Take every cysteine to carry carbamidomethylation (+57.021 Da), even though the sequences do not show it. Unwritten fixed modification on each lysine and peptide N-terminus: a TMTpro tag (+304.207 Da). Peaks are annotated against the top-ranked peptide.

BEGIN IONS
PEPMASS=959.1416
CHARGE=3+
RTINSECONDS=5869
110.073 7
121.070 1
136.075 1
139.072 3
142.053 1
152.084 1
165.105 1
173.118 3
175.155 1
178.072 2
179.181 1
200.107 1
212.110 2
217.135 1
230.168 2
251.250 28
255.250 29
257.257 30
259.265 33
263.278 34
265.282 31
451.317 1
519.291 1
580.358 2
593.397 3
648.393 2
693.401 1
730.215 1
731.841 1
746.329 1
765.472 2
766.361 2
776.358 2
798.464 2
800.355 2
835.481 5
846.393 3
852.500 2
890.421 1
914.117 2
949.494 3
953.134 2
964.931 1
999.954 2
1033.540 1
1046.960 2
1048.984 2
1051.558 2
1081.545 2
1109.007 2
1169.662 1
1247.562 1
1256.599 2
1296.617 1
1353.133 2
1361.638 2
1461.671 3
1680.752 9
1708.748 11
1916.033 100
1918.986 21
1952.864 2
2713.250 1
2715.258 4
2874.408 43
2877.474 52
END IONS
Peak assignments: 451.317 = y1, 593.397 = y3, 765.472 = y5, 852.500 = y6, 1461.671 = b9, 1708.748 = b11, 1952.864 = b13, 835.481 = y6-NH3, 1046.960 = b15-H2O++, 953.134 = parent-H2O+++, 110.073 = imm. H
Proposed peptides:
  ELLEQSCCHSCPFASTAAAK, 90%
Mods: only the fixed ones
Elemental formula: C109[13C]14H197N29[15N]4O39S3
Monoisotopic mass: 2874.3960 Da
Intensity explained: 8%
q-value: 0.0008
Neutral mass: 2874.403 Da
Residues the ladder does not order: E1-H9, S10-C11, P12-F13, T16-A17

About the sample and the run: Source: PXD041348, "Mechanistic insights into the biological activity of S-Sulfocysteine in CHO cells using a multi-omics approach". Taxon: Cricetulus griseus. Sample conditions: run type: fraction series; strain: CHO-K1 GS; material: cells; extract: tryptic peptides, high pH reversed-phase fraction; fraction: fraction 3. Cleavage enzyme: trypsin. Spectrometer: timsTOF Pro.